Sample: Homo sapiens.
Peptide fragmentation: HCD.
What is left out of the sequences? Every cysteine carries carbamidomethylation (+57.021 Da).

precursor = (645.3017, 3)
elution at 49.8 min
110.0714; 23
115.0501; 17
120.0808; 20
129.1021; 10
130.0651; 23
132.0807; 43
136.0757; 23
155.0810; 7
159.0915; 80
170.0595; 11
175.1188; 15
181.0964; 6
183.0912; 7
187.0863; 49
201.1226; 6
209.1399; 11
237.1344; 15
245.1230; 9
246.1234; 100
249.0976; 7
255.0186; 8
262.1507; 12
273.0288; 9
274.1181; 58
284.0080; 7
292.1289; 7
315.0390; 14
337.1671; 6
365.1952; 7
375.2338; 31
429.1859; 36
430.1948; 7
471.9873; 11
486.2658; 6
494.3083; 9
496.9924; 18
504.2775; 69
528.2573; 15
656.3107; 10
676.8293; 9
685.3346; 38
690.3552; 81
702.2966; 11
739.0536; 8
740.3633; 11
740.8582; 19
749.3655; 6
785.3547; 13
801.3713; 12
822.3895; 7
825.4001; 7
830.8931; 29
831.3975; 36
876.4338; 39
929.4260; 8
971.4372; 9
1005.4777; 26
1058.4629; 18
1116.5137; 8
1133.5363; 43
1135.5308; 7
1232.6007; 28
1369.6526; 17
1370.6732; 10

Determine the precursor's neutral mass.
Taking the proton mass 1.00728 off the m/z and then multiplying by 3 gives 1932.883 Da.

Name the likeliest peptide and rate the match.
SWYQHVQEWWELSR - high

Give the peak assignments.
175.12 -> y1 | 262.15 -> y2 | 375.23 -> y3 | 504.28 -> y4 | 690.36 -> y5 | 876.43 -> y6 | 1005.48 -> y7 | 1133.54 -> y8 | 1232.60 -> y9 | 1369.65 -> y10 | 685.33 -> y10^2 | 749.37 -> y11^2 | 830.89 -> y12^2 | 274.12 -> b2 | 702.30 -> b5 | 801.37 -> b6 | 929.43 -> b7 | 1058.46 -> b8 | 245.12 -> y2-NH3 | 486.27 -> y4-H2O | 337.17 -> y5-NH3^2 | 1116.51 -> y8-NH3 | 740.36 -> y11-H2O^2 | 740.86 -> y11-NH3^2 | 822.39 -> y12-NH3^2 | 246.12 -> a2 | 201.12 -> int(LS) | 209.14 -> int(HV-CO) | 237.13 -> int(HV) | 292.13 -> int(YQ) | 365.20 -> int(QHV) | 429.19 -> int(YQH) | 528.26 -> int(YQHV) | 110.07 -> immonium H | 136.08 -> immonium Y | 159.09 -> immonium W | 831.40 -> y12^2 M+1

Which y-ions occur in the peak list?
y1, y2, y3, y4, y5, y6, y7, y8, y9, y10, y11 and y12.

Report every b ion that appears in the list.
b2, b5, b6, b7 and b8.

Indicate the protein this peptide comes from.
Sulfotransferase 1A1 (SULT1A1, P50225), residues 171 to 184; the same sequence is also encoded elsewhere (other genes: 3).